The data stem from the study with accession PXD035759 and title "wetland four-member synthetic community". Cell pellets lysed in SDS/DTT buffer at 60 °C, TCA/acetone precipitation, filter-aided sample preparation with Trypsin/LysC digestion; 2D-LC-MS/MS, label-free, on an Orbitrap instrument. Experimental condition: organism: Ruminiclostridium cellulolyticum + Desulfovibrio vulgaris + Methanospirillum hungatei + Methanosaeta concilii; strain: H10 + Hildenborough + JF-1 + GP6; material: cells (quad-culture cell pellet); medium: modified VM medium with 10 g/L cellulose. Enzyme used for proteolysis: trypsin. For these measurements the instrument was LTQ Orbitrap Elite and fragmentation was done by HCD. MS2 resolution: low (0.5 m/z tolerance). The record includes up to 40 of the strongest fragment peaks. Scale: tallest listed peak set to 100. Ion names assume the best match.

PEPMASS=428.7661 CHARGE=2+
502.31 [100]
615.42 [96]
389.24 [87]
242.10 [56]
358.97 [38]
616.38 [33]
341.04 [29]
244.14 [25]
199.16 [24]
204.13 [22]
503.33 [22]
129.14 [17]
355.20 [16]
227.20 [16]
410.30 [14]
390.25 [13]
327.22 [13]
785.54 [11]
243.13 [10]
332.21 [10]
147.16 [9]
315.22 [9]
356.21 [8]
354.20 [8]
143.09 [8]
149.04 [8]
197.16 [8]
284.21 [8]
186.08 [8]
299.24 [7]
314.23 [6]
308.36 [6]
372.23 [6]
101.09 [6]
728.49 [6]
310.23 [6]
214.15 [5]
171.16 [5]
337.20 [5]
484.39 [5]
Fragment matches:
| m/z | ion |
|---|---|
| 101.09 | a2 |
| 129.14 | b2 |
| 147.16 | y1 |
| 204.13 | y2 |
| 214.15 | a3 |
| 242.10 | b3 |
| 308.36 | y6++ |
| 314.23 | y3-H2O |
| 315.22 | y3-NH3 |
| 327.22 | a4 |
| 332.21 | y3 |
| 337.20 | b4-H2O |
| 355.20 | b4 |
| 372.23 | y4-NH3 |
| 389.24 | y4 |
| 390.25 | y4 M+1 |
| 484.39 | y5-H2O |
| 502.31 | y5 |
| 503.33 | y5 M+1 |
| 615.42 | y6 |
| 616.38 | y6 M+1 |
| 728.49 | y7 |
| 785.54 | y8 |
Shortlist:
1) AGILIGQGK, 0.99
Elemental formula: C38H69N11O11
Monoisotopic mass: 855.5178 Da
Precursor error: -0.2 ppm
Explained intensity: 71%
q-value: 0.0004
Protein's organism: Ruminiclostridium cellulolyticum
Precursor neutral mass: 855.518 Da